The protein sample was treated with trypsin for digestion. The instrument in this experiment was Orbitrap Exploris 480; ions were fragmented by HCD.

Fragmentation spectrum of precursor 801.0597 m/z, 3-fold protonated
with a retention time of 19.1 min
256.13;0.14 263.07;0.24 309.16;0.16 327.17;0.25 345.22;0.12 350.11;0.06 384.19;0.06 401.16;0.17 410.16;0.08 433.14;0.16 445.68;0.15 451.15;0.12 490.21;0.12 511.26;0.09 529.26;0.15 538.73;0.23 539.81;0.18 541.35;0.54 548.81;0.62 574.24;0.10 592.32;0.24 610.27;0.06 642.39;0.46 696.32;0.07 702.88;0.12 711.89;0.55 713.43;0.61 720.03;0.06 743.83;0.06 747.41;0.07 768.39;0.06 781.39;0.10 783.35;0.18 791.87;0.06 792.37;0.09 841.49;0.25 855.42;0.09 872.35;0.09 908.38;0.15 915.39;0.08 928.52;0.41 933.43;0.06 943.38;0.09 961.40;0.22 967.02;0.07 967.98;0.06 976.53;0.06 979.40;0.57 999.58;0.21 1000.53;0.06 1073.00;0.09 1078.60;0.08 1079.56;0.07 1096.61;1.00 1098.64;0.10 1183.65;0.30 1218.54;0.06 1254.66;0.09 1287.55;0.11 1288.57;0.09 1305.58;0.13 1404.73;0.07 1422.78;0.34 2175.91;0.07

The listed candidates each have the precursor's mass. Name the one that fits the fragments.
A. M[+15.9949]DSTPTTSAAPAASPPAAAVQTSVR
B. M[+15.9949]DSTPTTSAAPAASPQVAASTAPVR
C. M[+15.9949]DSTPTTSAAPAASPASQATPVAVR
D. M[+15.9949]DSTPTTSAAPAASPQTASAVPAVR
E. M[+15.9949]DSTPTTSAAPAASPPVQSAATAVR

C
b and y ions matched in the spectrum: 16 for A, 16 for B, 22 for C, 18 for D and 17 for E.

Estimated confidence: very high, 99%
Interpreted peaks: 256.13 int ASP; 263.07 b2; 327.17 int SAAP; 345.22 y3; 350.11 b3; 384.19 int PASQ; 433.14 b4-H2O; 451.15 b4; 529.26 int PTTSAA; 539.81 y11-H2O++; 541.35 y5; 548.81 y11++; 592.32 y12++; 642.39 y6; 702.88 y15-H2O++; 711.89 y15++; 713.43 y7; 747.41 y16++; 841.49 y8; 908.38 b9; 928.52 y9; 961.40 b10-H2O; 967.02 y21-H2O++; 979.40 b10; 999.58 y10; 1078.60 y11-H2O; 1079.56 y11-NH3; 1096.61 y11; 1183.65 y12; 1218.54 b13; 1254.66 y13; 1287.55 b14-H2O; 1305.58 b14; 1422.78 y15